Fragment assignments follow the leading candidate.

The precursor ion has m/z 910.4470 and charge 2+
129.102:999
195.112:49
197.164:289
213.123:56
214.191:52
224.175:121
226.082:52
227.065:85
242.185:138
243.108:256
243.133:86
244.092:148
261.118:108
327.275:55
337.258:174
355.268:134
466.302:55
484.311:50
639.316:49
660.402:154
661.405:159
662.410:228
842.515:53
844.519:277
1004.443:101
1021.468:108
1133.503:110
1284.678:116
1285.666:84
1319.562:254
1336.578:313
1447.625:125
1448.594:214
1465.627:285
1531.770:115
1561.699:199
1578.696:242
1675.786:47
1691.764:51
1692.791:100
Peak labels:
| m/z | ion |
|---|---|
| 261.12 | y2 +QN |
| 1021.47 | y9 |
| 1336.58 | y12 +GEE |
| 1465.63 | y13 +E |
| 1578.70 | y14 +L |
| 1691.76 | y15 +L |
| 242.19 | b2 +KL |
| 355.27 | b3 +L |
| 484.31 | b4 +E |
| 1284.68 | b11 |
| 243.11 | y2-H2O |
| 244.09 | y2-NH3 |
| 1004.44 | y9-NH3 |
| 1319.56 | y12-NH3 |
| 1447.63 | y13-H2O |
| 1448.59 | y13-NH3 |
| 224.18 | b2-H2O |
| 337.26 | b3-H2O |
| 466.30 | b4-H2O |
| 214.19 | a2 |
| 327.28 | a3 |
| 243.13 | int(LE) |
Interpretation: KLLEGEESRLESGMQN, probability 90%
Precursor error: +0.7 ppm; Backbone bonds with an ion: 7 of 15; Species: Homo sapiens; Neutral mass: 1818.879 Da; Order not fixed by the main ion series: G5-E7, S8-E11, S12-M14, Q15-N16

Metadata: The sample originates from Homo sapiens. Recorded for this sample: material: colon mucosa biopsy; clinical group: rheumatoid arthritis, gastrointestinal healthy; method: label-free LC-MS/MS, Q Exactive Plus, positive DDA. Fragmentation technique: HCD.